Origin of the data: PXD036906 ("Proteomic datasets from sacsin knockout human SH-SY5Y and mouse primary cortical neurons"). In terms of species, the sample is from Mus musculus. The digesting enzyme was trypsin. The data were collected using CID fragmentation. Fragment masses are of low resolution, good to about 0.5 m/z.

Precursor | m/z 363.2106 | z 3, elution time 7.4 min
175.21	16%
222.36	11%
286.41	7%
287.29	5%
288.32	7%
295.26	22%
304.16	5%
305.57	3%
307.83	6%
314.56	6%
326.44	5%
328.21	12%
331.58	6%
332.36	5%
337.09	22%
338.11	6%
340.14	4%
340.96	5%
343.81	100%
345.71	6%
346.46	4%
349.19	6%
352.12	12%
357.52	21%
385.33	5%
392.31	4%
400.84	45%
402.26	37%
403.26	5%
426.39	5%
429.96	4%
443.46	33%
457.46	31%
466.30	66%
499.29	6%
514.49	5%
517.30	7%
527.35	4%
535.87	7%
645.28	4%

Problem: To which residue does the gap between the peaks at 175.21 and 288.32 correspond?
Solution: The match is leucine or isoleucine (L/I): gap 113.11, residue mass 113.08.

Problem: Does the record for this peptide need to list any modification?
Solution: Yes. The peptide carries the following: a TMT 6/10/11-plex tag on the N-terminus.

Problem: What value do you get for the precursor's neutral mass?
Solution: Evaluating 3 × (m/z − 1.00728) gives 1086.610 Da.

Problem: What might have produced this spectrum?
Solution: [TMT6plex]-GRQDNIR, probability 99%

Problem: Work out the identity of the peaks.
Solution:
m/z 175.21: y1
m/z 288.32: y2
m/z 402.26: y3
m/z 517.30: y4
m/z 443.46: b2
m/z 222.36: b2^2
m/z 343.81: b4^2
m/z 400.84: b5^2
m/z 457.46: b6^2
m/z 385.33: y3-NH3
m/z 357.52: precursor-H2O^3
m/z 403.26: y3 isotope

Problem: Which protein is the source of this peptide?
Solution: Purine-rich element-binding protein gamma (Purg, Q8R4E6), residues 98 to 104.

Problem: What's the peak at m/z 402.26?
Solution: Ion: y3. m/z: 402.26. Corresponds to the last 3 residues (NIR), charge 1+.

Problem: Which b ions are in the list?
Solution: b2, b4, b5 and b6.